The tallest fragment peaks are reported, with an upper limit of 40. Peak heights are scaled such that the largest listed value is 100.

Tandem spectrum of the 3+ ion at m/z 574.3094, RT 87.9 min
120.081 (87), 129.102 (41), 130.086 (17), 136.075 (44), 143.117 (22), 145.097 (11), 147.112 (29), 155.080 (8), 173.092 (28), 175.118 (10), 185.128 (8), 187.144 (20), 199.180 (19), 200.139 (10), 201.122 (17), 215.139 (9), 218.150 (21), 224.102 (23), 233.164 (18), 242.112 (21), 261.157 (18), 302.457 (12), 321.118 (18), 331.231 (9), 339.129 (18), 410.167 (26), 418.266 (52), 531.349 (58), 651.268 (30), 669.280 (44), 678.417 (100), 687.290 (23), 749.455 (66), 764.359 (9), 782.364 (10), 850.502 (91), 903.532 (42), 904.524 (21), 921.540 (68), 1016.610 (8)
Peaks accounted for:
| m/z | ion |
|---|---|
| 147.112 | y1 |
| 218.150 | y2 |
| 331.231 | y3 |
| 418.266 | y4 |
| 531.349 | y5 |
| 678.417 | y6 |
| 749.455 | y7 |
| 850.502 | y8 |
| 921.540 | y9 |
| 687.290 | b8 |
| 129.102 | y1-H2O |
| 130.086 | y1-NH3 |
| 200.139 | y2-H2O |
| 201.122 | y2-NH3 |
| 903.532 | y9-H2O |
| 1016.610 | y10-H2O |
| 339.129 | b4-H2O |
| 410.167 | b5-H2O |
| 669.280 | b8-H2O |
| 782.364 | b9-H2O |
| 242.112 | a3 |
| 145.097 | internal AT-CO |
| 155.080 | internal GP |
| 173.092 | internal AT |
| 185.128 | internal IA |
| 187.144 | internal TI-CO |
| 215.139 | internal TI |
| 233.164 | internal FL-CO |
| 261.157 | internal FL |
| 120.081 | imm. F |
Peptide candidates:
  DGPSAGTTIATAFLSLAK (99%)
Modifications: none
Precursor error: +1.2 ppm
Matched intensity: 82%
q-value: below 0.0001
Measured neutral mass: 1719.906 Da
Order not fixed by the main ion series: D1-T8

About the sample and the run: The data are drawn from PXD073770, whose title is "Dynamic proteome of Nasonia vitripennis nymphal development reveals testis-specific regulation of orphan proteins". Sample organism: Nasonia vitripennis. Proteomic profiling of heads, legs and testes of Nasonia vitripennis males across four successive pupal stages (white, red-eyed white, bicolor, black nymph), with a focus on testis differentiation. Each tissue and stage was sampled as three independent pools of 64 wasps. The sample was digested using trypsin. MS/MS acquired on Q Exactive HF.